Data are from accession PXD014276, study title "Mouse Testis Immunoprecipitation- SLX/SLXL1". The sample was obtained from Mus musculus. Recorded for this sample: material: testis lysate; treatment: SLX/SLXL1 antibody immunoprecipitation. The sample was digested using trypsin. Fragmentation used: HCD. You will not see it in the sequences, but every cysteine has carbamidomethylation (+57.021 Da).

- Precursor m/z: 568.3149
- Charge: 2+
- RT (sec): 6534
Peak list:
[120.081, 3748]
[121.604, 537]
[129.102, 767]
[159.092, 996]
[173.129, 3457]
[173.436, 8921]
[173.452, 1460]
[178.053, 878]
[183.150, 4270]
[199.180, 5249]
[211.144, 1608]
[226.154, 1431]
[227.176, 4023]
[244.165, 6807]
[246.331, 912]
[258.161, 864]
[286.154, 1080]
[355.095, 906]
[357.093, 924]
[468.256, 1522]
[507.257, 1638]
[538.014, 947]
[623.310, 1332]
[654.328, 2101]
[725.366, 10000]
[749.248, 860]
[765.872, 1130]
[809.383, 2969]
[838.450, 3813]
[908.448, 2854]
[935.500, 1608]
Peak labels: immonium F at 120.081, y1-H2O at 129.102, a2 at 173.129, y8 2+ at 468.256, y4 at 507.257, y5 at 654.328, y6 at 725.366, y7 at 838.450, y8 at 935.500
Plausible peptides:
1) SLPIAFSCLK (0.95)
Modifications: only the fixed ones; Precursor mass error: +4.0 ppm; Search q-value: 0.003; Protein: Predicted gene 5901 (Gm5901, D3YVJ1); Residues: 190-199; Organism: Mus musculus; Order not shown by the fragments: S1-L2, S7-K10